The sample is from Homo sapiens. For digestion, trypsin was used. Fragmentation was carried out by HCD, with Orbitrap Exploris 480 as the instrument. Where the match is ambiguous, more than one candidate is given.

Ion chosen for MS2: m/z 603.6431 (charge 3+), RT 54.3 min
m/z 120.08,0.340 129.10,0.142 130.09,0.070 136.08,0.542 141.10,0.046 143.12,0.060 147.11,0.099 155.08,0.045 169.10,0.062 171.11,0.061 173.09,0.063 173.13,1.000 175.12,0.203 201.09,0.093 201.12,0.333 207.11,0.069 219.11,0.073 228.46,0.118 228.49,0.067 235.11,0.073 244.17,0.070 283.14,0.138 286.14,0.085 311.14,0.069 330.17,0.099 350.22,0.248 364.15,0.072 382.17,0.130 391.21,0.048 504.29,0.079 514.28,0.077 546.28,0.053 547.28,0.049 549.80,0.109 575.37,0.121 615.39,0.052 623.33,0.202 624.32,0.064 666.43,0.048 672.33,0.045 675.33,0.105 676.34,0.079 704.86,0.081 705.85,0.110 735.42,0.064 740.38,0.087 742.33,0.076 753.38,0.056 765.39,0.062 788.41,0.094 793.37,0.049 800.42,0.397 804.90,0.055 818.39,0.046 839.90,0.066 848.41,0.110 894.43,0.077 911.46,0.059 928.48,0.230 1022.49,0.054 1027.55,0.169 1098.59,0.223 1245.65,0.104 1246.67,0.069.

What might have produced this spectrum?
#1 SLEAYFAVQPRPSSEK, confident

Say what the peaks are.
{"imm(F)": 120.08, "y1-H2O": 129.10, "y1-NH3": 130.09, "imm(Y)": 136.08, "int AV-CO": 143.12, "y1": 147.11, "int AV": 171.11, "y3-H2O++": 173.09, "a2": 173.13, "int EA": 201.09, "b2": 201.12, "int FA": 219.11, "int YF-CO": 283.14, "int YF": 311.14, "b3": 330.17, "int EAY": 364.15, "int AYF": 382.17, "y9++": 514.28, "y5": 547.28, "y10++": 549.80, "y11++": 623.33, "y12++": 704.86, "y13++": 740.38, "y7": 800.42, "y14++": 804.90, "y8-NH3": 911.46, "y8": 928.48, "y9": 1027.55, "y10": 1098.59, "y11": 1245.65}

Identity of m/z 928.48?
At m/z 928.48: y8, corresponding to the last 8 residues (QPRPSSEK), charge 1+.

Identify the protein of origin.
POU domain, class 4, transcription factor 1 (POU4F1, Q01851), residues 369 to 384.

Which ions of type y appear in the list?
y1, y5, y7, y8, y9, y10, y11, y12, y13 and y14.

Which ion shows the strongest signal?
Peak at m/z 173.13, assigned a2: the first 2 residues (SL), charge 1+, minus CO.